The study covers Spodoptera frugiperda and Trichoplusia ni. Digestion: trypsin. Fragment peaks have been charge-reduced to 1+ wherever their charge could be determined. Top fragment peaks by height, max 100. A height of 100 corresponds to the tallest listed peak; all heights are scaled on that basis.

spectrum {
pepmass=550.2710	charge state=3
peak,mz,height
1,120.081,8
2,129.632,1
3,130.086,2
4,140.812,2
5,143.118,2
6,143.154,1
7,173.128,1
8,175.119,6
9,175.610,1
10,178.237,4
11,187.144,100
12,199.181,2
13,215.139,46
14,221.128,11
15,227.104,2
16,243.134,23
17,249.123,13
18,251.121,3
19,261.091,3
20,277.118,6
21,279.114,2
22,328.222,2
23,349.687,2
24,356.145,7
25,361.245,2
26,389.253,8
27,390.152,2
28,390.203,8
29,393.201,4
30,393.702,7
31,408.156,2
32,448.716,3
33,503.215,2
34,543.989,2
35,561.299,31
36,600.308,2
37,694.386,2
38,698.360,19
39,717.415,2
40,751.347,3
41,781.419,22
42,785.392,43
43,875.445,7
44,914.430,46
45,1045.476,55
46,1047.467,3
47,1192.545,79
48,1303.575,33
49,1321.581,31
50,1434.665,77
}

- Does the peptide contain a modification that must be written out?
  Modifications to report: none.

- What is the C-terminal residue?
  Arginine, R.

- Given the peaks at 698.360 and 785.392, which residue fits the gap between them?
  That is a gap of 87.032, so it matches serine (S) (residue mass 87.032).

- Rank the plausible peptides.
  {"TLLEFMESHGDITR": "confident"}

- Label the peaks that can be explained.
  Imm-F (120.08), y1 (175.12), a2 (187.14), b2 (215.14), int LE (243.13), int EF-CO (249.12), int FM-CO (251.12), int ME (261.09), int EF (277.12), int FM (279.11), b3 (328.22), y6²⁺ (349.69), y3 (389.25), int LEF (390.20), y7²⁺ (393.20), y8-H2O²⁺ (448.72), y5 (561.30), y6 (698.36), y7 (785.39), y8 (914.43), y9 (1045.48), y10 (1192.55), y11-H2O (1303.58), y11 (1321.58), y12 (1434.67)

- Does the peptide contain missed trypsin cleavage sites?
  No missed sites.

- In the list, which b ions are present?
  b2 and b3.